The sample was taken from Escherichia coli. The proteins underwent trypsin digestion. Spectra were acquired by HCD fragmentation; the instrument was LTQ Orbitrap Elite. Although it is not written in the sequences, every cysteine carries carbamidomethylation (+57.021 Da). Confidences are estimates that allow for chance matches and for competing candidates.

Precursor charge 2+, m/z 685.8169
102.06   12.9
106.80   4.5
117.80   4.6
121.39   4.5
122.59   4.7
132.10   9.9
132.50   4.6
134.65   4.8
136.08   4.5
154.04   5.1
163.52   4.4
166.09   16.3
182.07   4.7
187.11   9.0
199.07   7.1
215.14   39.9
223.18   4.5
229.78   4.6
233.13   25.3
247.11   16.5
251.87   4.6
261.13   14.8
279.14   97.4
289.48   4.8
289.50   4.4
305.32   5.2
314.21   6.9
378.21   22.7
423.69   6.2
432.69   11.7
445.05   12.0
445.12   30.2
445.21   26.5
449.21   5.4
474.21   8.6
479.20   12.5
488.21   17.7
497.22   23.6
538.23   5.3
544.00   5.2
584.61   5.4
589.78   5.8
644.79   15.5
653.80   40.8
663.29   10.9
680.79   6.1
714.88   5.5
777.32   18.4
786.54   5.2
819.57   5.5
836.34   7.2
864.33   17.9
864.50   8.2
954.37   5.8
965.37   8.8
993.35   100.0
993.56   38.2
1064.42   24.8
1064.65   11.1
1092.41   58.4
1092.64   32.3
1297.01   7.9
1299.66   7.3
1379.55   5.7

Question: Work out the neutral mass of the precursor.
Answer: 1369.619 Da, calculated as (m/z − 1.00728) × 2.

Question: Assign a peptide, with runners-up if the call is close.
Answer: EYRDVNSEVM(+15.99)L (confident)

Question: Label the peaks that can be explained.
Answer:
ion	m/z
a1	102.06
y1	132.10
immonium Y	136.08
y2-CH4SO	215.14
y2-H2O	261.13
y2	279.14
y3-CH4SO	314.21
y3	378.21
b7-H2O++	423.69
b7++	432.69
b3	449.21
b8-H2O++	488.21
b8++	497.22
b9-NH3++	538.23
b5	663.29

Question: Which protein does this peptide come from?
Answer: Xylose operon regulatory protein (xylR, P0ACI5), residues 382 to 392.

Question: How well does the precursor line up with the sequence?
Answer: With a calculated m/z of 685.8165, the error comes to +0.6 ppm.